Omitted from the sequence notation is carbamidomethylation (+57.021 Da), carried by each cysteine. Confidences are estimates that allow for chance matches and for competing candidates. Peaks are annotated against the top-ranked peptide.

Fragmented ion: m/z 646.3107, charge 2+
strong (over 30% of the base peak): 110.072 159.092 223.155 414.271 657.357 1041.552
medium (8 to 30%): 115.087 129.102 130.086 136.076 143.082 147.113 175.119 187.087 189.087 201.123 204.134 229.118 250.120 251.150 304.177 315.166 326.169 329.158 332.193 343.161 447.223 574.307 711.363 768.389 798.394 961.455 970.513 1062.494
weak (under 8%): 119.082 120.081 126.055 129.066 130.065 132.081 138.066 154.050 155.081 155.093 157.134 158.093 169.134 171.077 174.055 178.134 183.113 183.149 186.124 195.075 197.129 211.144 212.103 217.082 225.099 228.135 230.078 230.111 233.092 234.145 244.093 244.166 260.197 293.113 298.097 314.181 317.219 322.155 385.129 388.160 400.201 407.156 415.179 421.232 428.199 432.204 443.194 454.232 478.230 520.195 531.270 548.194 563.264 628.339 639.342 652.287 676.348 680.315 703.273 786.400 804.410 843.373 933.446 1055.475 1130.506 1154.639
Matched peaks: 147.11: y1, 204.13: y2, 332.19: y3, 447.22: y4, 657.36: y6, 786.40: y7, 229.12: b2, 343.16: b3, 129.10: y1-18, 130.09: y1-17, 186.12: y2-18, 314.18: y3-18, 639.34: y6-18, 768.39: y7-18, 201.12: a2, 315.17: a3, 326.17: int PID, 407.16: int NYE, 454.23: int PIDQ, 136.08: immonium Y
Best hit: LDNYEPIDQGK
Est. probability: 99%
Precursor error: -1.8 ppm; Cleavages seen: 8 of 10; From protein: Docking protein 1 (LOC118276052, A0A2H1VWL7); Protein positions: 344-354; Species: Spodoptera frugiperda; Order not fixed by the main ion series: L1-D2, P6-I7

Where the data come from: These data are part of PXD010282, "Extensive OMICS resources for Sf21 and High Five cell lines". The study's record names Spodoptera frugiperda and Trichoplusia ni. Experimental condition: strain: Sf21; material: cells; extract: tryptic peptides, high pH reversed-phase prefractionated; method: MaxQuant Andromeda peak list, HCD FTMS. The sample was digested using trypsin. Fragment peaks have been charge-reduced to 1+ wherever their charge could be determined.